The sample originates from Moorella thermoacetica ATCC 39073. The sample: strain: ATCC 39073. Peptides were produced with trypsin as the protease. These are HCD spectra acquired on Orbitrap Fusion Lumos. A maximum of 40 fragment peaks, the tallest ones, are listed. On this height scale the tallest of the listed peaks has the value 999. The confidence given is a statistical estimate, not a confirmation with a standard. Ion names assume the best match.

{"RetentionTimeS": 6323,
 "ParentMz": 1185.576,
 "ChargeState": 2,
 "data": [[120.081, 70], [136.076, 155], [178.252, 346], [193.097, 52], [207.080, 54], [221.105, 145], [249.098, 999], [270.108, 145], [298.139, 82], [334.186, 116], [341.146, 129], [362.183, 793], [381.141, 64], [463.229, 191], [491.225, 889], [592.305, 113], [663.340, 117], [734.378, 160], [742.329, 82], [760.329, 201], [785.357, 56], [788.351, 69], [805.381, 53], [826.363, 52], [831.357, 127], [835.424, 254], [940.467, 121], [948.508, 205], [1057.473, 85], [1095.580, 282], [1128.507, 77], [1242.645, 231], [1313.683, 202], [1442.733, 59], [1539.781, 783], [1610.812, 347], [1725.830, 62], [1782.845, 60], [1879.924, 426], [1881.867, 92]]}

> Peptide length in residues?
23 residues.

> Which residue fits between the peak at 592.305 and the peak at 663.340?
Observed difference: 71.035. Matching residue: alanine (A). Residue mass: 71.037.

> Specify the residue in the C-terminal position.
R (arginine).

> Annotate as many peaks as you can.
m/z 592.305: y6
m/z 663.340: y7
m/z 734.378: y8
m/z 835.424: y9
m/z 948.508: y10
m/z 1095.580: y11
m/z 1242.645: y12
m/z 1313.683: y13
m/z 1442.733: y14
m/z 1539.781: y15
m/z 1610.812: y16
m/z 1725.830: y17
m/z 1782.845: y18
m/z 1879.924: y19
m/z 940.467: y19²⁺
m/z 249.098: b2
m/z 362.183: b3
m/z 491.225: b4
m/z 760.329: b7
m/z 831.357: b8
m/z 1057.473: b10
m/z 1128.507: b11
m/z 742.329: b7-H2O
m/z 221.105: a2
m/z 334.186: a3
m/z 463.229: a4
m/z 270.108: internal-PGD
m/z 298.139: internal-APE
m/z 341.146: internal-PGDA
m/z 120.081: Imm-F

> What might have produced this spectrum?
1. (pyro)-QHLEPGDAPEAFFLTAASSATAR | 0.99

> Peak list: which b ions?
b2, b3, b4, b7, b8, b10 and b11.